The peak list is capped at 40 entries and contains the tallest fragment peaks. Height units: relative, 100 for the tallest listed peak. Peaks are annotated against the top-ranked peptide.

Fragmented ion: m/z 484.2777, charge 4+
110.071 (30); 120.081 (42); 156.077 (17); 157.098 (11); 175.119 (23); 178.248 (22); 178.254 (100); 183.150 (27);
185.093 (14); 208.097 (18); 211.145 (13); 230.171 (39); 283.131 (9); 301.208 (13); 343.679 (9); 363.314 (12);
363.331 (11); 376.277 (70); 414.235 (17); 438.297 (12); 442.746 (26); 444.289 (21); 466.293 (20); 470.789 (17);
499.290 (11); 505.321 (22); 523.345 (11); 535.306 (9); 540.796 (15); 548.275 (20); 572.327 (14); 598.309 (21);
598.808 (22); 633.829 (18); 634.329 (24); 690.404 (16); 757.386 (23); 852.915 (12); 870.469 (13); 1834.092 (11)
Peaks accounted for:
immonium H 110.071
immonium F 120.081
cleaved tag 230.171
b1 301.208
y1 376.277
b5++ 414.235
b6++ 442.746
b7++ 499.290
y2 505.321
b4 690.404
Peptide call: [TMT6plex]-AFLEHGIAVDFEK[TMT6plex]
Confidence in the match: 0.99
Could also be: none close
Chemical formula: C85[13C]8H142N18[15N]2O24
Theoretical neutral mass: 1933.0715 Da
Protein's organism: Desulfitobacterium hafniense

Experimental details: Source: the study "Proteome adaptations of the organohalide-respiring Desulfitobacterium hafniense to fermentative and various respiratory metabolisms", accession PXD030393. Sampled organism(s): Desulfitobacterium hafniense DCB-2. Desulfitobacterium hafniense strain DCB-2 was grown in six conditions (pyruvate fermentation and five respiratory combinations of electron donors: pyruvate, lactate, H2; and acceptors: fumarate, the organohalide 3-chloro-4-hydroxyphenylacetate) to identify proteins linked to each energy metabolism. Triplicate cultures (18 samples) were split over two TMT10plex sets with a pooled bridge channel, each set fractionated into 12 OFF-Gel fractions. Conditions of this sample: strain: DCB-2; material: cells; extract: OFF-Gel peptide fraction; fraction: 03. The proteins underwent trypsin digestion. Acquisition: HCD on Orbitrap Fusion Lumos.